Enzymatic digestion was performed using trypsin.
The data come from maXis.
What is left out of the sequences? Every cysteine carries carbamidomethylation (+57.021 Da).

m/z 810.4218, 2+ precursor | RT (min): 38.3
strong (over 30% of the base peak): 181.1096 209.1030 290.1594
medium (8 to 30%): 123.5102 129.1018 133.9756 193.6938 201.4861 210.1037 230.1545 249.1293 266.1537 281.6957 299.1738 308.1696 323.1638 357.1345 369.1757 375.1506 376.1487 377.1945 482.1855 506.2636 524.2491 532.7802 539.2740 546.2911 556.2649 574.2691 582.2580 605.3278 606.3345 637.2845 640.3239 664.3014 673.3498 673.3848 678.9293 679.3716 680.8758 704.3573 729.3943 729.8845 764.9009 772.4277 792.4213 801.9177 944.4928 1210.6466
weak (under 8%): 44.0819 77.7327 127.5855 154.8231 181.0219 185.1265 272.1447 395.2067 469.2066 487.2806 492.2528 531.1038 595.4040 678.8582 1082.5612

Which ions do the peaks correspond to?
181.1096 (a2), 209.1030 (b2), 210.1037 (b2 13C), 290.1594 (b3-H2O), 308.1696 (b3), 375.1506 (SEGT internal), 377.1945 (b4-H2O), 395.2067 (b4), 524.2491 (b5), 532.7802 (b11-NH3²⁺), 539.2740 (y5), 605.3278 (b12²⁺), 640.3239 (y6), 664.3014 (b7-H2O), 678.8582 (b13²⁺), 729.3943 (b14²⁺), 792.4213 (y8-H2O), 801.9177 (p-NH3²⁺)

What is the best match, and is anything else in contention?
HAVSEGTKAVTKFTSG
Chance of being right: 99%

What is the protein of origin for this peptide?
Histone H2B.3 (P54346), residues 138 to 153 (shared; other genes: 18).